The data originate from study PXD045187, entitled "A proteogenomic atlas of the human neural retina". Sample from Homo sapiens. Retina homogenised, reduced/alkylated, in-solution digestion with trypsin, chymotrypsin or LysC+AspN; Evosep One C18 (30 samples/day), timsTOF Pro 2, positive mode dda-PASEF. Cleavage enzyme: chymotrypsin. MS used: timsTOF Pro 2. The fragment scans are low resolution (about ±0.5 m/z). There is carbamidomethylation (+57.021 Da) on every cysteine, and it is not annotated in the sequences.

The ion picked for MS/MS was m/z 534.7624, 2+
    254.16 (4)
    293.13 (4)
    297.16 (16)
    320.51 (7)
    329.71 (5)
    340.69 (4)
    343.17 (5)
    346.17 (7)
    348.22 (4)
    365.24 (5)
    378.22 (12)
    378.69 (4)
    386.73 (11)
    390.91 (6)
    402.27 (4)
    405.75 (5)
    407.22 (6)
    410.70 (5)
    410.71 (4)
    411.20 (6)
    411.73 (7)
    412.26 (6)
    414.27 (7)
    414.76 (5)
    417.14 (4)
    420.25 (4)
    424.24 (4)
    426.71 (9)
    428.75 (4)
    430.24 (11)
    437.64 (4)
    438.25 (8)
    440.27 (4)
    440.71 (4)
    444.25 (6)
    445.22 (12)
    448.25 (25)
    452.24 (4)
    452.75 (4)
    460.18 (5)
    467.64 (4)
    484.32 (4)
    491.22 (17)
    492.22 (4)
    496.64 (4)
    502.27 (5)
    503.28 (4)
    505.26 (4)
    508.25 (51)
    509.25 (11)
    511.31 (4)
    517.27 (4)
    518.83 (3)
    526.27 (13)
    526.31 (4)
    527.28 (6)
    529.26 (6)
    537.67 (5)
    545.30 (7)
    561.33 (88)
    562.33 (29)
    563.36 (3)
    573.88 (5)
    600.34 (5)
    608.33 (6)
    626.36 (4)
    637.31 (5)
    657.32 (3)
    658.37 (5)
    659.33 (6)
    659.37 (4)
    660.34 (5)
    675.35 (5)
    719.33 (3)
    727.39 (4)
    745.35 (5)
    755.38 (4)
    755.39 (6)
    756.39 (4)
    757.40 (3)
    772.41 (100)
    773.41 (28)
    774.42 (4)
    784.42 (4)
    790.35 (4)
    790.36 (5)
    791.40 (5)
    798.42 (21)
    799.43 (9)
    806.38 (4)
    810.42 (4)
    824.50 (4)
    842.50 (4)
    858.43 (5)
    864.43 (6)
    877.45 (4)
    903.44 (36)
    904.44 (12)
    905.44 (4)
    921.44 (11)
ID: FGKDIPNMF - 99%
Formula: C50H73N11O13S
Cleavages seen: 7 of 8
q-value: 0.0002
Protein: Erlin-2 (ERLIN2, O94905)
Position in protein: 297-305
Organism: Homo sapiens
Ion assignments:
297.16 → y2
411.20 → y3
508.25 → y4
864.43 → y7
921.44 → y8
448.25 → b4
561.33 → b5
658.37 → b6
772.41 → b7
386.73 → b7^2+
903.44 → b8
491.22 → y4-NH3
719.33 → y6-NH3
430.24 → b4-H2O
755.39 → b7-NH3
492.22 → y4-NH3 isotope
509.25 → y4 isotope
562.33 → b5 isotope
756.39 → b7-NH3 isotope
773.41 → b7 isotope